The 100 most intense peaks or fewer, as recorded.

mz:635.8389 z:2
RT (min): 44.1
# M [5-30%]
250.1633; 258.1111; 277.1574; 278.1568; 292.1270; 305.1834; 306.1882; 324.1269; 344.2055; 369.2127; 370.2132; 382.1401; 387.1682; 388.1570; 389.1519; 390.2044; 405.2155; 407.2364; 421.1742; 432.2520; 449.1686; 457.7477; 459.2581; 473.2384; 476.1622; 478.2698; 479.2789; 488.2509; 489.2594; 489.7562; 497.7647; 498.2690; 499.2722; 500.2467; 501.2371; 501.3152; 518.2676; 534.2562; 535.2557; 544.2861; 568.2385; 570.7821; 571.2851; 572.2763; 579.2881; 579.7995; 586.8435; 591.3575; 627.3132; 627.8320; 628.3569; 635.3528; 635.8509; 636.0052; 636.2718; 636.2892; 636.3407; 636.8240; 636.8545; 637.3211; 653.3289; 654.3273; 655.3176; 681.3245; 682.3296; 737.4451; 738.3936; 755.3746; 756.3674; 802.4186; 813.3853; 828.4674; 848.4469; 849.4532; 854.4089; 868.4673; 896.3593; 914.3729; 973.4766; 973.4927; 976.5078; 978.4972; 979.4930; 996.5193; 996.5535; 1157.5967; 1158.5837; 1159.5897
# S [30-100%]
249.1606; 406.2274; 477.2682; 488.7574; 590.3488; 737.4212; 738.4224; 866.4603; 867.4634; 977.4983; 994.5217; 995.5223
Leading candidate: LYQEFIATTGK
Conf.: confident, 99%
Elemental formula: C59H91N13O18 | Error: +2.2 ppm | Share of listed intensity explained: 70%
Peak assignments: 249.1606 = a2 | 258.1111 = int QE | 277.1574 = b2 | 292.1270 = int YQ | 305.1834 = y3 | 306.1882 = y3 isotope | 369.2127 = y7²⁺ | 390.2044 = int EFI | 405.2155 = b3 | 406.2274 = y4 | 421.1742 = int YQE | 459.2581 = y5-H2O | 477.2682 = y5 | 478.2698 = y5 isotope | 488.7574 = y9-H2O²⁺ | 489.2594 = y9-H2O²⁺ isotope | 489.7562 = y9-H2O²⁺ 2nd isotope | 497.7647 = y9²⁺ | 498.2690 = y9²⁺ isotope | 534.2562 = b4 | 535.2557 = b4 isotope | 568.2385 = int YQEF | 570.7821 = y10-NH3²⁺ | 579.2881 = y10²⁺ | 590.3488 = y6 | 591.3575 = y6 isotope | 627.3132 = p-NH3²⁺ | 653.3289 = a5 | 654.3273 = a5 isotope | 681.3245 = b5 | 737.4212 = y7 | 738.4224 = y7 isotope | 848.4469 = y8-H2O | 849.4532 = y8-H2O isotope | 866.4603 = y8 | 867.4634 = y8 isotope | 868.4673 = y8 2nd isotope | 976.5078 = y9-H2O | 977.4983 = y9-NH3 | 978.4972 = y9-NH3 isotope | 979.4930 = y9-NH3 2nd isotope | 994.5217 = y9 | 995.5223 = y9 isotope | 996.5193 = y9 2nd isotope | 1157.5967 = y10

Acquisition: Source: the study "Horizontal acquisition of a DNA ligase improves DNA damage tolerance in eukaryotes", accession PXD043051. The sample was sourced from Adineta vaga. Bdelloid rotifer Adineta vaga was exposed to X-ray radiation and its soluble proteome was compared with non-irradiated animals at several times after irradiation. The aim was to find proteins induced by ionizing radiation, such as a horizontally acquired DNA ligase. Sample conditions: material: whole animal soluble protein extract. Proteolysis: trypsin. Instrument of acquisition: timsTOF Pro.